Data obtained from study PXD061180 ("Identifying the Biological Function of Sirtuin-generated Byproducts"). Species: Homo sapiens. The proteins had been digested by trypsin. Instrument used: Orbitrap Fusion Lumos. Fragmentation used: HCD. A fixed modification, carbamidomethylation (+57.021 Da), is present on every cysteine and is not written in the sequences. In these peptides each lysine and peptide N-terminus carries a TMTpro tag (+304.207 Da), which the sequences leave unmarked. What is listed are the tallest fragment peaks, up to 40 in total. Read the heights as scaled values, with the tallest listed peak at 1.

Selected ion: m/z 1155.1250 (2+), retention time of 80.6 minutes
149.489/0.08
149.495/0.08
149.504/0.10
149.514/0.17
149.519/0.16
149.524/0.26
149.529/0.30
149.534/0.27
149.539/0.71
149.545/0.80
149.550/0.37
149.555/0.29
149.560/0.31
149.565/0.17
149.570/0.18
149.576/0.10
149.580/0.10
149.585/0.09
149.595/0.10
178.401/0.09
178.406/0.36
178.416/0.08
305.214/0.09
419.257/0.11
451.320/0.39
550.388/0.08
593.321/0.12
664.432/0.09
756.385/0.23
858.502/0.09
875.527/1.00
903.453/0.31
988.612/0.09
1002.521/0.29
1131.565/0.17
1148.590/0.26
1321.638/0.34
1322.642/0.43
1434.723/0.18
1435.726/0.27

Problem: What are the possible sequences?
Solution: NSSYFVEW(kyn)IPNNVK (confidence 0.90)

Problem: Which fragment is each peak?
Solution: 875.527 = y5, 1322.642 = b8 isotope, 451.320 = y1, 1321.638 = b8, 903.453 = b5, 1002.521 = b6, 1435.726 = b9 isotope, 756.385 = b4, 1434.723 = b9, 1131.565 = b7, 593.321 = b3, 419.257 = b1, 858.502 = y5-NH3, 305.214 = intact tag, 988.612 = y6, 664.432 = y3, 550.388 = y2

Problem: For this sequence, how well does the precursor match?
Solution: From the calculated m/z, 1155.1247, an error of +0.2 ppm follows.

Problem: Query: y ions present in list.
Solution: y1, y2, y3, y5 and y6.

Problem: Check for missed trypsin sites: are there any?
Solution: The peptide contains none.

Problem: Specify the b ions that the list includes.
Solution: b1, b3, b4, b5, b6, b7, b8 and b9.